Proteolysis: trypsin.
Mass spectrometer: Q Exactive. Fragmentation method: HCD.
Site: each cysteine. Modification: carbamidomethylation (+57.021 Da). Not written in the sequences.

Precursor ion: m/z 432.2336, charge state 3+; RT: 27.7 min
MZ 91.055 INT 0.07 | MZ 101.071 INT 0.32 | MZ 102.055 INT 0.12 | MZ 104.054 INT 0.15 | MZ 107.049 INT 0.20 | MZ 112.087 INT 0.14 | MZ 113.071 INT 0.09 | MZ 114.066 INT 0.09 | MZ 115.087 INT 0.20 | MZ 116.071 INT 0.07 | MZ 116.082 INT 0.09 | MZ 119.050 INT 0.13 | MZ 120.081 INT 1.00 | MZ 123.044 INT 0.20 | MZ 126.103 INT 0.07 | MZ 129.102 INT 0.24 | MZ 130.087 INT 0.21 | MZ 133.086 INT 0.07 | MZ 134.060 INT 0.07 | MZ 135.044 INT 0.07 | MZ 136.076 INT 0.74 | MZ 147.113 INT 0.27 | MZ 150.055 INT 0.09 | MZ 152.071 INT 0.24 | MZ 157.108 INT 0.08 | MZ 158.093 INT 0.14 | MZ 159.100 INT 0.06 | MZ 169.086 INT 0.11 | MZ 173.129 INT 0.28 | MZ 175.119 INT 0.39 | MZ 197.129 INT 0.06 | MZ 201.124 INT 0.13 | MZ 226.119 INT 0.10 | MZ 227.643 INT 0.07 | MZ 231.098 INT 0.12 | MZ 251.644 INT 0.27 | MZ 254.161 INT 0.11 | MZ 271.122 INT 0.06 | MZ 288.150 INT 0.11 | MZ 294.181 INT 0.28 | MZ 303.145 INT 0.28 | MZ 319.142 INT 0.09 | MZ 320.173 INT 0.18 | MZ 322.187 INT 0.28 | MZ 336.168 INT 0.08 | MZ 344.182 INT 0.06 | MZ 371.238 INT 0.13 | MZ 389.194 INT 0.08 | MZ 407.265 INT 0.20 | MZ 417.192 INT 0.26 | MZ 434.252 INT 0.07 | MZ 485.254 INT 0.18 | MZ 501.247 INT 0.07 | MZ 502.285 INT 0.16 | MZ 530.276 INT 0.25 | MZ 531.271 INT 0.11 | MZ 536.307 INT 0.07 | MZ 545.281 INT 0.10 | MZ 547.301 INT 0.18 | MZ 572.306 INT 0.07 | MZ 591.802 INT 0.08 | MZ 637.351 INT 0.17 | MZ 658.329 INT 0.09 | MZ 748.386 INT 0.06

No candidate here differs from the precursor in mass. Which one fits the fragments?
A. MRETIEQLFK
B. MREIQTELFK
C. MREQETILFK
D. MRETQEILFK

Candidate B. Totals of matched b and y ions: 5 for A, 9 for B, 5 for C and 5 for D.

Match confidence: 0.99
Fragment ions: 101.071 = Imm-Q | 102.055 = Imm-E | 104.054 = Imm-M | 112.087 = Imm-R-NH3 | 120.081 = Imm-F | 129.102 = y1-H2O | 130.087 = y1-NH3 | 147.113 = y1 | 271.122 = b2-NH3 | 288.150 = b2 | 294.181 = y2 | 344.182 = int TEL | 389.194 = a3 | 407.265 = y3 | 417.192 = b3 | 502.285 = a4 | 530.276 = b4 | 536.307 = y4 | 637.351 = y5 | 658.329 = b5 | 748.386 = y6-NH3